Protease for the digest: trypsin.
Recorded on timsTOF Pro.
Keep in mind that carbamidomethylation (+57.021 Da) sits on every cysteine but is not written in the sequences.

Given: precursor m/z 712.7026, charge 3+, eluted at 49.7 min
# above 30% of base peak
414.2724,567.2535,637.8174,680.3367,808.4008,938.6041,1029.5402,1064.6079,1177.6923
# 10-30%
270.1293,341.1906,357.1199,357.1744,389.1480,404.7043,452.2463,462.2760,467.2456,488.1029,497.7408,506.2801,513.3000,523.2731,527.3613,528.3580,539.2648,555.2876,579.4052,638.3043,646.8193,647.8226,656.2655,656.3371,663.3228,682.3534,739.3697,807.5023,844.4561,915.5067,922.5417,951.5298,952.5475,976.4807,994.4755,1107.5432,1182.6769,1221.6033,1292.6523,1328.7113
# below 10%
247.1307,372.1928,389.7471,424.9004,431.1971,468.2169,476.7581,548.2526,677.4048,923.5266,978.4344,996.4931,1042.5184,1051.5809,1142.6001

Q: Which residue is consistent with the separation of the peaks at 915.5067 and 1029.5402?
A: The gap equals 114.0335 and corresponds to asparagine (N), which has a residue mass of 114.0429.

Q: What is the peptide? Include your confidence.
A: HTDNVIQWLNAMGEIGLPK
Est. probability: 99%

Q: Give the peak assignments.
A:
389.1480 internal-AMGE
404.7043 b7²⁺
414.2724 y4
431.1971 internal-MGEI
497.7408 b8²⁺
527.3613 y5
567.2535 b5
637.8174 b11-H2O²⁺
638.3043 b11-NH3²⁺
646.8193 b11²⁺
656.3371 y12-NH3²⁺
663.3228 b6-NH3
680.3367 b6
808.4008 b7
844.4561 y8
915.5067 y9
976.4807 b8-H2O
994.4755 b8
1029.5402 y10
1107.5432 b9
1221.6033 b10
1292.6523 b11
1328.7113 y12
Likely also present: AAVEDPRVLLLDL (2+, m/z 712.41): y2 247.1307, b7 739.3697, y8 938.6041, b9 951.5298, b10 1064.6079, b11 1177.6923, y10 1182.6769